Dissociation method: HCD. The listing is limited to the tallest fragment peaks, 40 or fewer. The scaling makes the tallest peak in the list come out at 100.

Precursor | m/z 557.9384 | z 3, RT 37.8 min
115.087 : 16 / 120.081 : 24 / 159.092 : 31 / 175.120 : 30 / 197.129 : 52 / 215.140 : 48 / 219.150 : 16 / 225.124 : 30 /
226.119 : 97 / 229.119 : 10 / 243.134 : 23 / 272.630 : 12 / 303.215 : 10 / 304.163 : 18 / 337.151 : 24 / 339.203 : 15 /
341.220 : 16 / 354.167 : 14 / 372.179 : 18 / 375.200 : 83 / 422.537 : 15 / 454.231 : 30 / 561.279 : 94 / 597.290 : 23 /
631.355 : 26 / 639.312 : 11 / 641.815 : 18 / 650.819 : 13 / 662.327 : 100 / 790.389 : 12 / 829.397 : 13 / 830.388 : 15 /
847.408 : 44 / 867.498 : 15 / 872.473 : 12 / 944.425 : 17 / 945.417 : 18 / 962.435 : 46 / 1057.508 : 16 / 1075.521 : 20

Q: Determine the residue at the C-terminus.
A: Arginine, i.e. R.

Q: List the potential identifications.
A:
- ELEPQIDGQTWAER - confident, 99%

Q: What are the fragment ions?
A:
175.120: y1
304.163: y2
375.200: y3
561.279: y4
662.327: y5
790.389: y6
847.408: y7
962.435: y8
1075.521: y9
650.819: y11++
243.134: b2
372.179: b3
597.290: b5
272.630: y4-NH3++
829.397: y7-H2O
830.388: y7-NH3
944.425: y8-H2O
945.417: y8-NH3
1057.508: y9-H2O
641.815: y11-H2O++
225.124: b2-H2O
354.167: b3-H2O
215.140: a2
226.119: int PQ
229.119: int ID
339.203: int PQI
454.231: int PQID
639.312: int PQIDGQ
159.092: immonium W

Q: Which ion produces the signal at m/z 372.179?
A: Ion b3 is the peak at m/z 372.179: the first 3 residues (ELE), charge 1+.

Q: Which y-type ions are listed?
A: y1, y2, y3, y4, y5, y6, y7, y8, y9 and y11.

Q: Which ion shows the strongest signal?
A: m/z 662.327: y5, the last 5 residues (TWAER), charge 1+.